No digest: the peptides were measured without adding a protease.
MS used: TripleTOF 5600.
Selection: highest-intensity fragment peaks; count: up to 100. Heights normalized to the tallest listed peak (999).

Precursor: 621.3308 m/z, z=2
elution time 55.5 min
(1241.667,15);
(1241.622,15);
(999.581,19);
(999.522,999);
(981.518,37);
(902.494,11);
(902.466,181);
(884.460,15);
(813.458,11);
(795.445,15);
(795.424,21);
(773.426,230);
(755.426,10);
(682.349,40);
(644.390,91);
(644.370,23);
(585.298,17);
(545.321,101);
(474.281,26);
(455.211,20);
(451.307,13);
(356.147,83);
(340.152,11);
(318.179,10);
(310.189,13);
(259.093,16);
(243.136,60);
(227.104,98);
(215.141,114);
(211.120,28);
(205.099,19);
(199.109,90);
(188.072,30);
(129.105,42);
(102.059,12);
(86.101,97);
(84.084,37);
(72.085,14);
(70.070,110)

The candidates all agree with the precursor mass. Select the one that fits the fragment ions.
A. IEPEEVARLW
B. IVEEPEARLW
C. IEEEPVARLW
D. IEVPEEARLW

Final answer: A, IEPEEVARLW. Matched b and y fragment ions: 9 for A, 4 for B, 7 for C and 6 for D.

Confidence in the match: 99%
Peak identities: 999.52 [y8]; 773.43 [y6]; 902.47 [y7]; 215.14 [a2]; 545.32 [y4]; 227.10 [EP internal]; 644.39 [y5]; 199.11 [EP-CO internal]; 356.15 [EPE internal]; 243.14 [b2]; 682.35 [PEEVAR internal]; 981.52 [y8-H2O]; 474.28 [y3]; 455.21 [PEEV internal]; 205.10 [y1]; 259.09 [EE internal]; 884.46 [y7-H2O]; 318.18 [y2]; 755.43 [y6-H2O]